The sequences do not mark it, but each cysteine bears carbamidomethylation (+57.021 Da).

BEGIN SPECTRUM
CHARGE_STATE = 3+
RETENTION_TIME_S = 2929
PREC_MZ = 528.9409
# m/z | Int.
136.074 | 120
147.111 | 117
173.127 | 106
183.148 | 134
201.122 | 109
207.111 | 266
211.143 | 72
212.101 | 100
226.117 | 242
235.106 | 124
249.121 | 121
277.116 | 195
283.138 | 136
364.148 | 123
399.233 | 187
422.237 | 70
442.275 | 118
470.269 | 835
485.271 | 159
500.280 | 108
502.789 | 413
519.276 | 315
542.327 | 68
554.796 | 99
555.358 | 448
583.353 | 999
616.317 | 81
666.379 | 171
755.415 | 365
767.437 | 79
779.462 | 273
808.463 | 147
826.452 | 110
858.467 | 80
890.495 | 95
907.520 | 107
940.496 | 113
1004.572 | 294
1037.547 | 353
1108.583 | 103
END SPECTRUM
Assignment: ISFEAPNAPHVFQK [0.99]
Modified residues: none
Formula: C74H109N19O20
Theoretical neutral mass: 1583.8096 Da
Precursor mass error: -5.5 ppm
Explained intensity: 27%
Backbone bonds with an ion: 8 of 13
Specificity: one end was not made by the enzyme
Annotation: y1 (147.111) | y3 (422.237) | y6 (755.415) | y7 (826.452) | y8 (940.496) | y9 (1037.547) | y9++ (519.276) | y10 (1108.583) | y10++ (554.796) | b2 (201.122) | a2 (173.127) | internal APN (283.138) | internal SFE (364.148) | internal PNAPHV (616.317)

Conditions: Proteolysis: trypsin. Measured on Orbitrap Fusion Lumos (HCD).